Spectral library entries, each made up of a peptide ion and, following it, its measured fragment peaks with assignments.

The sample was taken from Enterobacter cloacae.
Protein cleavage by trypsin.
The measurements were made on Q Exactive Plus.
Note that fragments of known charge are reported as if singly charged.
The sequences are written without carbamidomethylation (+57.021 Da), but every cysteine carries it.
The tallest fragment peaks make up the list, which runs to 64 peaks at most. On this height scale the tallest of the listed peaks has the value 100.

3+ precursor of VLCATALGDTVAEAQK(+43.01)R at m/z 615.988
129.102:15.9
133.043:13.6 = immonium C(cam)
136.076:13.4
143.118:7.5 = int(LG-CO)
155.082:5.6 = int(AT-H2O)
159.092:14.1
171.113:7.4 = int(LG)
171.149:8.6
173.092:9.1 = int(AT)
173.129:7.5 = int(TV-CO)
175.119:27.5 = y1
185.165:37.0 = a2
201.087:12.0 = int(AE)
201.124:6.6 = int(TV)
213.160:19.4 = b2
226.119:6.0
256.092:10.6
256.163:5.3
286.140:7.5 = int(LGD)
315.110:5.4 = int(CAT-H2O)
333.123:5.1 = int(CAT)
346.220:5.9 = y2
373.193:9.8 = b3
386.151:5.3
404.161:5.0 = int(CATA)
431.273:5.3
450.247:14.5
457.252:5.9 = y3-NH3
474.280:17.9 = y3
502.313:16.0
517.244:9.4
528.291:14.3 = y4-NH3
545.319:49.6 = y4
579.290:13.0
598.301:19.4 = b6-H2O
630.332:5.7
631.353:28.1
657.333:18.3 = y5-NH3
674.359:50.2 = y5
676.344:31.2
702.391:61.3
711.385:9.4 = b7-H2O
728.370:30.8 = y6-NH3
729.391:31.6 = b7
745.396:100.0 = y6
765.289:6.6
790.346:5.6
801.461:8.1
827.445:9.9 = y7-NH3
844.469:11.1 = y7
864.366:9.1
901.451:5.9 = b9
945.513:4.8 = y8
966.478:4.9
984.483:24.7 = b10-H2O
1002.500:12.8 = b10
1034.473:19.1
1074.554:10.7
1100.551:6.8 = y10-NH3
1117.556:6.9 = y10
1167.591:5.0
1230.662:41.7 = y11
1509.683:19.3
1608.756:6.1
Confidence: 0.90